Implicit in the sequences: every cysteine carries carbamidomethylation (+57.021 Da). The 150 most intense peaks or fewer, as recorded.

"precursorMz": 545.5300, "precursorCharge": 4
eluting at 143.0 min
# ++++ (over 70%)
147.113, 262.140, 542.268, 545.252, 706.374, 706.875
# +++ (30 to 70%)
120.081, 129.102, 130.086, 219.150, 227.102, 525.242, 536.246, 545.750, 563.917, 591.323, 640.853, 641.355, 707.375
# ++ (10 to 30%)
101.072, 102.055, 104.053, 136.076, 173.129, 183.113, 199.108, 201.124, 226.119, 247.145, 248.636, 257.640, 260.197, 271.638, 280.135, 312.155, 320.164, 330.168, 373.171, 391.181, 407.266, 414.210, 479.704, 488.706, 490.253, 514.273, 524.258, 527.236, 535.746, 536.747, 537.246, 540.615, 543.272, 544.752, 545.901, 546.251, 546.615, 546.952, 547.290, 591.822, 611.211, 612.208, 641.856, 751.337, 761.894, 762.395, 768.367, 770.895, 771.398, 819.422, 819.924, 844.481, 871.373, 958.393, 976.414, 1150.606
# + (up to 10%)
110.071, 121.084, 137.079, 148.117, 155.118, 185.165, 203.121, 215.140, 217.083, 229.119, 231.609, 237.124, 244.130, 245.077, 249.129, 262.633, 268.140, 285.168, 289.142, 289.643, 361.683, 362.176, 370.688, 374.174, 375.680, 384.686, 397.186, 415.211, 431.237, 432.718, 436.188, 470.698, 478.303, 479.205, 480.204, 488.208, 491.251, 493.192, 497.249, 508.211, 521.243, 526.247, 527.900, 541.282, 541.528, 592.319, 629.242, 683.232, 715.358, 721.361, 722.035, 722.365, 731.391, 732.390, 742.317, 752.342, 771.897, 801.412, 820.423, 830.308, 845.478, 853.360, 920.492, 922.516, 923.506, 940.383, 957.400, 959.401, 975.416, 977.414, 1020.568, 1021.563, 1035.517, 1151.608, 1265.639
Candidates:
1) QREQPEMVFRQFLVEDK [very strong]
Mass error: +0.8 ppm
Cleavages seen: 12 of 16
Protein: Protein transport protein Sec24D (SEC24D, O94855)
Residues: 992-1008
Observed mass: 2178.091 Da
Residues the ladder does not order: Q1-R2, F9-Q11, F12-L13
What each peak is: 101.072 is a1 | 102.055 is imm. E | 104.053 is imm. M | 120.081 is imm. F | 121.084 is imm. F 13C | 129.102 is y1-H2O | 130.086 is y1-NH3 | 147.113 is y1 | 148.117 is y1 13C | 199.108 is int(PE-CO) | 201.124 is int(VE-CO) | 217.083 is int(ED-CO) | 219.150 is int(VF-CO) | 226.119 is int(QP) | 227.102 is int(PE) | 229.119 is int(VE) | 244.130 is y2-H2O | 245.077 is int(ED) | 247.145 is int(VF) | 262.140 is y2 | 262.633 is b4-H2O++ | 268.140 is b2-NH3 | 271.638 is b4++ | 285.168 is b2 | 320.164 is b5++ | 373.171 is y3-H2O | 374.174 is y3-H2O 13C | 375.680 is b6-H2O++ | 384.686 is b6++ | 391.181 is y3 | 397.186 is b3-NH3 | 414.210 is b3 | 415.211 is b3 13C | 490.253 is y4 | 514.273 is a4 | 524.258 is b4-H2O | 525.242 is b4-NH3 | 526.247 is b4-NH3 13C | 542.268 is b4 | 543.272 is b4 13C | 591.323 is y9++ | 591.822 is y9++ 13C | 592.319 is y9++ 13C2 | 640.853 is y10++ | 641.355 is y10++ 13C | 641.856 is y10++ 13C2 | 706.374 is y11++ | 706.875 is y11++ 13C | 707.375 is y11++ 13C2 | 715.358 is b11++ | 751.337 is b6-NH3 | 752.342 is b6-NH3 13C | 761.894 is y12-H2O++ | 762.395 is y12-H2O++ 13C | 768.367 is b6 | 770.895 is y12++ | 771.398 is y12++ 13C | 771.897 is y12++ 13C2 | 819.422 is y13++ | 819.924 is y13++ 13C | 820.423 is y13++ 13C2

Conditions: Source organism: Homo sapiens. Digestion: trypsin. Method used for fragmentation: HCD.